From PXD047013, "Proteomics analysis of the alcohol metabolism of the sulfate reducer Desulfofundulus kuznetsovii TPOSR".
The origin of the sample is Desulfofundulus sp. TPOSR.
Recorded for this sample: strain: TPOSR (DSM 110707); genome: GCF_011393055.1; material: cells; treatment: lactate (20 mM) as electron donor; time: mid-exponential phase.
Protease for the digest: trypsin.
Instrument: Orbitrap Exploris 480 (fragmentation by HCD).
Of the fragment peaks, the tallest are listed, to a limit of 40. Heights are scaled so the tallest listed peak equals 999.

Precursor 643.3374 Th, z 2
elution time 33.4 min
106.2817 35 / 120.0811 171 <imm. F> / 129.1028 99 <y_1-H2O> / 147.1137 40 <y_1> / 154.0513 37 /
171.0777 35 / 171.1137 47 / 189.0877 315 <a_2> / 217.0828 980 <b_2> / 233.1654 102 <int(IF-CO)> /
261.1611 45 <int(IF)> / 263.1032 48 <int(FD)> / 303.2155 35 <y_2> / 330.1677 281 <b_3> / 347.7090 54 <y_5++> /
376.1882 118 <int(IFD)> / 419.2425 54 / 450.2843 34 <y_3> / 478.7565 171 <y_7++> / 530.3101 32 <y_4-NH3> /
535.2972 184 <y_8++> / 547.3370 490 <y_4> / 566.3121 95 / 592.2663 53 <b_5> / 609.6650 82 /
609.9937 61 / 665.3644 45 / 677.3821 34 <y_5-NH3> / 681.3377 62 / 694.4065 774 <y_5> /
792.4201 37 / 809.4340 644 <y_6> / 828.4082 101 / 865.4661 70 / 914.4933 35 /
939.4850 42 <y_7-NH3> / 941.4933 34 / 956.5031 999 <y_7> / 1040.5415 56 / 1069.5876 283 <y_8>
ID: SEIFDFPFRK (confidence 99%)
Calculated mass: 1284.6503 Da | Mass error: +7.8 ppm | Explained intensity: 87% | Cleavages seen: 8 of 9 | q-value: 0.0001